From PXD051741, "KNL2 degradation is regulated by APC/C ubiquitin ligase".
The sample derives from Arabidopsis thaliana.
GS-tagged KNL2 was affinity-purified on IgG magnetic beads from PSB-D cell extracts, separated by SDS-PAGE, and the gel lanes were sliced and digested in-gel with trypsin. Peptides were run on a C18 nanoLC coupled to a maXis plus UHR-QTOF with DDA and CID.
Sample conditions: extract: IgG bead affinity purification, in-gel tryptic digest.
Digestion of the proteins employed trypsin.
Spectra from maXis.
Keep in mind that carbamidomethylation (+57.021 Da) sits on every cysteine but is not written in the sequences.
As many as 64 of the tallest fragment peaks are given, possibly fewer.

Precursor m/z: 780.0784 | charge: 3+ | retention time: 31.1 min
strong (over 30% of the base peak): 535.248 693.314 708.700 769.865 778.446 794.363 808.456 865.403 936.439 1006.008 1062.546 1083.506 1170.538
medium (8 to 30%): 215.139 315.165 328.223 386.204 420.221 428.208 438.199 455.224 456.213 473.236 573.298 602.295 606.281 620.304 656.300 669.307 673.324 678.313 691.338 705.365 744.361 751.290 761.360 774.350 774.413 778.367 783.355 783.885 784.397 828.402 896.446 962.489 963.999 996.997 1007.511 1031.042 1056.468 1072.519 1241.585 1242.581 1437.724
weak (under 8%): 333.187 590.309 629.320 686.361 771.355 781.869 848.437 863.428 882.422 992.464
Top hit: TIISGTAEKPM[+15.9949]IVVEYKGEEK
Probability: 90%
Precursor mass error: -0.2 ppm
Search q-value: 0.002
Species: Arabidopsis thaliana
Observed mass: 2337.213 Da
Termini: one end was not made by the enzyme
Fragment ions:
b2 215.139
int. KGE 315.165
b3 328.223
b11++ 573.298
y5 590.309
y19+++ 708.700
y7-NH3 865.403
y7 882.422
y17++ 962.489
y18-H2O++ 996.997
y18++ 1006.008
y19++ 1062.546
y12 1437.724